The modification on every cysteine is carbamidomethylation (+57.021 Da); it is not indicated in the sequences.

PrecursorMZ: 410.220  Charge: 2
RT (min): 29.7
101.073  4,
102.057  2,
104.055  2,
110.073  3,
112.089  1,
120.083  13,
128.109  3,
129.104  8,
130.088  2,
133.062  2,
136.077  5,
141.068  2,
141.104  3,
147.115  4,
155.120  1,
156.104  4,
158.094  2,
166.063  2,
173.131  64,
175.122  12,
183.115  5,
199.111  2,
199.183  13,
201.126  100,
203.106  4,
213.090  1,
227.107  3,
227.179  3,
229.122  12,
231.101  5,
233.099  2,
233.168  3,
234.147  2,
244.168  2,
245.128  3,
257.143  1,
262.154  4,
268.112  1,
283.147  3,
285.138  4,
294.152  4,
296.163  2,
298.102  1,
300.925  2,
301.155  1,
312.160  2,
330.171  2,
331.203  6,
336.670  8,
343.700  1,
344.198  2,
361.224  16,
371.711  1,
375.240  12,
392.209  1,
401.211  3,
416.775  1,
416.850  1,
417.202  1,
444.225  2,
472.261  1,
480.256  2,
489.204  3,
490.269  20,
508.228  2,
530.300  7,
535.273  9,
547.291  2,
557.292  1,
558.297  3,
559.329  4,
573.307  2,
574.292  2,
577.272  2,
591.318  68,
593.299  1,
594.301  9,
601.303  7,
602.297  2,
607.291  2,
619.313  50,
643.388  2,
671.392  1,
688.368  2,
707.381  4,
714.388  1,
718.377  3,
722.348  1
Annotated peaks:
y(1)	175.122
y(3)	375.240
y(4)	490.269
y(5)	619.313
y(6)	718.377
b(2)	201.126
b(3)	330.171
y(1)-NH3	158.094
y(4)-H2O	472.261
y(5)-H2O	601.303
y(5)-H2O++	301.155
b(2)-H2O	183.115
b(3)-H2O	312.160
a(2)	173.131
precursor-H2O++	401.211
VE internal	229.122
imm(E)	102.057
imm(R-NH3)	112.089
Match: TVEDSLR
Chance of being right: 85%
Runners-up: DITEVSR, 10%
More than one peptide fits the precursor and some of the fragments.
Mods: none
Chemical formula: C33H58N10O14
Explained intensity: 50%
Bonds covered: 5 of 6
Residues whose order the peaks leave open: S5-L6

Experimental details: Sample details: material: bacterial cells; medium: meat simulation medium; time: exponential growth phase. Proteolysis was carried out with trypsin. Peptides were fragmented with HCD and the spectra were recorded on Q Exactive HF-X.